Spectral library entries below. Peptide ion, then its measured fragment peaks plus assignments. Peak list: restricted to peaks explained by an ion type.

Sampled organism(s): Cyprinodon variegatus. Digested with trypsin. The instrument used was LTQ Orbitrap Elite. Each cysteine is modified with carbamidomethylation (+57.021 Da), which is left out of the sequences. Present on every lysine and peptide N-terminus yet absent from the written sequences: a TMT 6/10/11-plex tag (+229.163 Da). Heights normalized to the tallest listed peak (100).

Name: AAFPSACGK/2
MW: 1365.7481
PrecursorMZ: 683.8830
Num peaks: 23
120.0808 5 imm F
230.1702 100 cleaved tag
238.1189 7 internal PSA-18
256.1299 4 internal PSA
273.2127 25 a1
301.2078 44 b1
344.2496 28 a2
372.2447 83 b2
376.2769 10 y1
416.1597 4 internal PSAC
433.2966 20 y2
491.3195 33 a3
519.3134 50 b3
593.3274 22 y3
664.3654 14 y4
703.3972 11 b5
751.3950 19 y5
848.4498 71 y6
934.4650 6 b7
991.4908 5 b8
995.5161 15 y7
1066.5499 13 y8
1366.7546 34 p
How sure: 99%